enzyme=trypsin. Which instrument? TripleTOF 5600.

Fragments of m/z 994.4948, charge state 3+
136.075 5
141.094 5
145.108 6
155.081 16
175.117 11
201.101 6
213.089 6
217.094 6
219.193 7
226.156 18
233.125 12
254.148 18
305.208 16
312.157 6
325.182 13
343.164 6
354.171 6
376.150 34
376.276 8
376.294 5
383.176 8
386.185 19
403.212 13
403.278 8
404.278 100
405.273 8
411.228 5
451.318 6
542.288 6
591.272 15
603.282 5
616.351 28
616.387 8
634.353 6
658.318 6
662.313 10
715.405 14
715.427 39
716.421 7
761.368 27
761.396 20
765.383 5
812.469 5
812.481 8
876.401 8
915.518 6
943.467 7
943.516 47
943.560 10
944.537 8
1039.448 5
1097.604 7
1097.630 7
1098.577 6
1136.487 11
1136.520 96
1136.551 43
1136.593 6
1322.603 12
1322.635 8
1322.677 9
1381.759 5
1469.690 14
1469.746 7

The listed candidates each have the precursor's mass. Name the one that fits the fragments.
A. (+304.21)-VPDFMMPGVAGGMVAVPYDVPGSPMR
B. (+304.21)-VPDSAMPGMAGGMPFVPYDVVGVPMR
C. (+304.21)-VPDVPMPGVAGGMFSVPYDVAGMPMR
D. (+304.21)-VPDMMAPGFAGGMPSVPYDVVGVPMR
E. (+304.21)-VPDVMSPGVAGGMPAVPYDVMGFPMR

C, which is (+304.21)-VPDVPMPGVAGGMFSVPYDVAGMPMR.

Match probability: 99%
Annotated peaks:
| m/z | ion |
|---|---|
| 136.075 | immonium Y |
| 155.081 | int PG |
| 175.117 | y1 |
| 254.148 | int PGV |
| 312.157 | int PDV |
| 376.150 | int PYD |
| 383.176 | int PMPG |
| 386.185 | y3-17 |
| 403.212 | y3 |
| 404.278 | b1 |
| 591.272 | y5 |
| 616.351 | b3 |
| 662.313 | y6 |
| 715.427 | b4 |
| 761.368 | y7 |
| 812.481 | b5 |
| 876.401 | y8 |
| 943.516 | b6 |
| 1097.604 | b8 |
| 1136.520 | y10 |
| 1322.635 | y12 |
| 1381.759 | b12 |
| 1469.690 | y13 |